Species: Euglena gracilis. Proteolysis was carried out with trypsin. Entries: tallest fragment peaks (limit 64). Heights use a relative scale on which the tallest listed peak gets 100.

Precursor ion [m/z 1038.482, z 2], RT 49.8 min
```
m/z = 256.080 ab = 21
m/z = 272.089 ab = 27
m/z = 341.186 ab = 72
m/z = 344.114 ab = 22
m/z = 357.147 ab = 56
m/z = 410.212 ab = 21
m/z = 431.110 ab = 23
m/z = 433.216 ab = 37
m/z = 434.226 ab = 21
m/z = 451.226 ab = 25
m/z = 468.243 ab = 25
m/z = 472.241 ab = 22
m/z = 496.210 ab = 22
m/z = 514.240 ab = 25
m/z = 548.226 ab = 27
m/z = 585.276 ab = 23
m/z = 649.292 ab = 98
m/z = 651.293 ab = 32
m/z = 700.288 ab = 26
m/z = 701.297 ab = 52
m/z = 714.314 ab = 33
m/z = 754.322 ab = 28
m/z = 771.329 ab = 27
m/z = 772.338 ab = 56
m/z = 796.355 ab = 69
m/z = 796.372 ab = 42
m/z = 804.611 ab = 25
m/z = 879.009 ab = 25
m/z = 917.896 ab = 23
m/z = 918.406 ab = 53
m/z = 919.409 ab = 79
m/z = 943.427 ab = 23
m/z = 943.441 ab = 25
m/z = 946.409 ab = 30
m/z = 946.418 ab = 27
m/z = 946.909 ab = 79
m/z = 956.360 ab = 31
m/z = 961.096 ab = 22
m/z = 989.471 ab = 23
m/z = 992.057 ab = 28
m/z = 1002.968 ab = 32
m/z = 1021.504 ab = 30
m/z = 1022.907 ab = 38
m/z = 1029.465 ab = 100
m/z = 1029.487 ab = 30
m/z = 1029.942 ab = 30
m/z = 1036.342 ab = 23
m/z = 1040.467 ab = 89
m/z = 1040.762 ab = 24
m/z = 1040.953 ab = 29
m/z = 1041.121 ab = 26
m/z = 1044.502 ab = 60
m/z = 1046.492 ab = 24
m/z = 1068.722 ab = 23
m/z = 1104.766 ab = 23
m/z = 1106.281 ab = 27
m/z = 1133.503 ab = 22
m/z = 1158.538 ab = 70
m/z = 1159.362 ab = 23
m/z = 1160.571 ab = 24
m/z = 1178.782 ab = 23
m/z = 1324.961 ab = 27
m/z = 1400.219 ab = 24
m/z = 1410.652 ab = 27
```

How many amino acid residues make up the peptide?
Peptide length = 20 residues.

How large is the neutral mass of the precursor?
2074.949 Da, which is the difference m/z − 1.00728 multiplied by 2.

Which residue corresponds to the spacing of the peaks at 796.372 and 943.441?
Measured gap 147.069 versus residue mass 147.068: a match to phenylalanine (F).

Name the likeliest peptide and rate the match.
AIGVEDDAFNTFFSETGAGK
Probability: 99%
Close rivals: none

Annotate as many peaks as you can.
514.240 [y10-NH3^2+] | 585.276 [b6] | 649.292 [y7] | 700.288 [b7] | 771.329 [b8] | 796.372 [y8] | 917.896 [y17^2+] | 918.406 [b9] | 943.441 [y9] | 946.418 [y18^2+] | 1002.968 [y19^2+] | 1029.465 [prec-H2O^2+] | 1029.942 [prec-NH3^2+] | 1044.502 [y10] | 1133.503 [b11] | 1158.538 [y11] | 1410.652 [b13-NH3]